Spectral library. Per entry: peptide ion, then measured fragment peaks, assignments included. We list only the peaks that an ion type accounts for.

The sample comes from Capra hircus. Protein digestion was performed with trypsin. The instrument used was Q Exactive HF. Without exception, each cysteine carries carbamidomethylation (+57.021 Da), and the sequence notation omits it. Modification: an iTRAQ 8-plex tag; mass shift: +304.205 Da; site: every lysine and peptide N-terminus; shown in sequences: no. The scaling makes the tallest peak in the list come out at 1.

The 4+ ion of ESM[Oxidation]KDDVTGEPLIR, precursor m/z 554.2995
'102.055': 0.34 imm(E)
'104.053': 0.11 imm(M)
'175.119': 0.45 y1
'249.674': 0.16 y4^2
'271.178': 0.11 y2-17
'305.211': 0.54 tag ion
'401.287': 0.20 y3
'406.256': 0.12 a1
'434.254': 0.48 b1
'481.311': 0.14 y4-17
'498.339': 1.00 y4
'503.277': 0.30 b2-18
'521.285': 0.12 b2
'663.359': 0.12 int. KDD
'665.841': 0.37 b6^2
'684.410': 0.41 y6
'785.457': 0.58 y7
Assignment confidence: 0.99

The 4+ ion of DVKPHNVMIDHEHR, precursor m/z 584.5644
'110.071': 0.63 imm(H)
'158.092': 0.04 y1-17
'175.119': 0.24 y1
'207.124': 0.22 int. PH-28
'235.119': 0.20 int. PH
'249.098': 0.04 int. HE-18
'252.109': 0.07 int. HN
'267.110': 0.03 int. HE
'289.642': 0.05 y4^2
'295.151': 0.04 y2-17
'312.178': 0.22 y2
'349.161': 0.12 int. PHN
'395.908': 0.13 b5^3
'420.236': 0.50 b1
'433.923': 0.18 b6^3
'441.216': 0.06 y3
'466.944': 0.05 b7^3
'476.304': 1.00 b3^2
'491.311': 0.04 a2
'519.306': 0.11 b2
'524.830': 0.09 b4^2
'578.279': 0.34 y4
'579.269': 0.09 int. PHNVM
'593.359': 0.04 b5^2
'650.386': 0.06 b6^2
'693.305': 0.12 y5
'806.386': 0.11 y6
'937.432': 0.16 y7
'1036.504': 0.05 y8
'1150.537': 0.05 y9
Assignment confidence: 0.99